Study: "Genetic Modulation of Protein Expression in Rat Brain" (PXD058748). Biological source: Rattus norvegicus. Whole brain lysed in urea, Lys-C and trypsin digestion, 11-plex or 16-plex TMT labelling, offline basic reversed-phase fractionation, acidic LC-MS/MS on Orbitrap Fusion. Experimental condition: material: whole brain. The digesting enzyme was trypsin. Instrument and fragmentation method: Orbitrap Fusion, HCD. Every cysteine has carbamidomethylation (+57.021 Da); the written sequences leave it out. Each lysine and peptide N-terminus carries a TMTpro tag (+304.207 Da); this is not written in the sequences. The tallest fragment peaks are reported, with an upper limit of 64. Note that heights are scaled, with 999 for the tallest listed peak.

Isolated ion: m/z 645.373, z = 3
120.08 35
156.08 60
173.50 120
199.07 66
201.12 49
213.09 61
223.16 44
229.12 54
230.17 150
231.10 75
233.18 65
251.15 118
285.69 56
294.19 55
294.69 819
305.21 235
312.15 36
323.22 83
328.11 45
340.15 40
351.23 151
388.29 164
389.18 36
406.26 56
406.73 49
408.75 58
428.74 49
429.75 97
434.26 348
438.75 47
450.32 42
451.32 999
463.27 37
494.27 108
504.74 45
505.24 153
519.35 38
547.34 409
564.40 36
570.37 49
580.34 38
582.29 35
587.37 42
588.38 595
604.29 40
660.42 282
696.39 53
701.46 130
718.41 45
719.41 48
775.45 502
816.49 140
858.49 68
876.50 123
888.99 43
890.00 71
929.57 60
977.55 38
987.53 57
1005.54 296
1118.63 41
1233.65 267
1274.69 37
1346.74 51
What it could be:
  ELLDTELDLHK 0.99
Molecular formula: C74[13C]14H146N16[15N]4O27; Bond coverage: 10 of 10; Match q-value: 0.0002; Neutral mass: 1933.097 Da; Residues whose order the peaks leave open: none
Labelled peaks: LD-CO internal 201.12, TE-H2O internal 213.09, LH-CO internal 223.16, LD internal 229.12, TE internal 231.10, LH internal 251.15, y(2)++ 294.69, intact tag 305.21, y(3)++ 351.23, a(1)+ 406.26, y(4)++ 408.75, b(1)+ 434.26, y(1)+ 451.32, a(2)+ 519.35, b(2)+ 547.34, y(2)-H2O+ 570.37, y(7)++ 580.34, y(2)+ 588.38, b(3)+ 660.42, y(3)+ 701.46, b(4)+ 775.45, y(4)+ 816.49, b(5)-H2O+ 858.49, b(5)+ 876.50, y(5)+ 929.57, a(6)+ 977.55, b(6)-H2O+ 987.53, b(6)+ 1005.54, b(7)+ 1118.63, b(8)+ 1233.65, y(8)+ 1274.69, b(9)+ 1346.74